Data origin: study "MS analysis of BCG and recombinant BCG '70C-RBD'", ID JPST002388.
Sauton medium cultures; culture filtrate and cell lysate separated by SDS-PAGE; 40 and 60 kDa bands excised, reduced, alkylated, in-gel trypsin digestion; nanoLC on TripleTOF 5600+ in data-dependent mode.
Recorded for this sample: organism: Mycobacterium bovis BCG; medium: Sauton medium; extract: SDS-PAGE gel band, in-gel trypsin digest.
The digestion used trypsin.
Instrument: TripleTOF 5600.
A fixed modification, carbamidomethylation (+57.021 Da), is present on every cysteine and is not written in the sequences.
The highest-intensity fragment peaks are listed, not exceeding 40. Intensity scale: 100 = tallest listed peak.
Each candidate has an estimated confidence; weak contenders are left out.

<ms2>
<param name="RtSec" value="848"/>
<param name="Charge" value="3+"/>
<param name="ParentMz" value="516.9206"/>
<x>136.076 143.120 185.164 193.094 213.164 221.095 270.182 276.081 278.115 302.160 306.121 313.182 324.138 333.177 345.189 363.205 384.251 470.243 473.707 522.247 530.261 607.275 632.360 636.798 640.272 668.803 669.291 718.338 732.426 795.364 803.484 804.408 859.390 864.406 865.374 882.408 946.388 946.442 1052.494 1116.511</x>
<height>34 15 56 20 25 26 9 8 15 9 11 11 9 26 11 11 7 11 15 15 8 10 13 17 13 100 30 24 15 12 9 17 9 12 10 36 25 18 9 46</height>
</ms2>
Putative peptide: LVGYGISNM(ox)QHGEK
Reliability: confident
Runners-up: none in contention
Modified residues: oxidation on M9
Theoretical neutral mass: 1547.7402 Da
Precursor mass error: -0.2 ppm
Bond coverage: 6 of 13
Fragment matches:
- 136.08: immonium Y
- 185.16: a2
- 213.16: b2
- 270.18: b3
- 278.12: int. GYG
- 333.18: y3
- 473.71: y8 2+
- 668.80: y12 2+
- 718.34: y13 2+
- 882.41: y8-CH4SO
- 1116.51: y10